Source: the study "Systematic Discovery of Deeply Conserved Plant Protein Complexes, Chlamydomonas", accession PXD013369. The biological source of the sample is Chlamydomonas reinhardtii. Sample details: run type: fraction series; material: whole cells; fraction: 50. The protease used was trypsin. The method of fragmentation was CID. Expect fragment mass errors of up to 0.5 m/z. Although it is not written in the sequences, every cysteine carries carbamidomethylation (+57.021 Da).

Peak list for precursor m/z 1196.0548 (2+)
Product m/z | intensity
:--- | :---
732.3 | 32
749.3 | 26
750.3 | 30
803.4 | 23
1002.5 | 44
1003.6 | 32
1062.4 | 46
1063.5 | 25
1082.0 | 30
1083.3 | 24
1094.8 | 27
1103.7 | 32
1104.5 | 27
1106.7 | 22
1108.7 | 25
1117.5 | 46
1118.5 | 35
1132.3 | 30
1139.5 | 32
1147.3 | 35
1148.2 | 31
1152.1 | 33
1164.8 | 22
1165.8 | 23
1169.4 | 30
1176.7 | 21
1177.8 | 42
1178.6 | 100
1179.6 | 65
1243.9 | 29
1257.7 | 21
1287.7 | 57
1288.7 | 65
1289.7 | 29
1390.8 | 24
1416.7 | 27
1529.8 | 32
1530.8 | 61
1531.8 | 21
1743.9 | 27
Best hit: AASSSSSAGGVNGAAVN(deam)GAAAADEQAAK (confidence 60%)
Annotated peaks: 732.3 y7, 803.4 y8, 1002.5 y11, 1117.5 y12, 1287.7 y14, 1529.8 y17, 1104.5 b14, 1003.6 y11 isotope, 1118.5 y12 isotope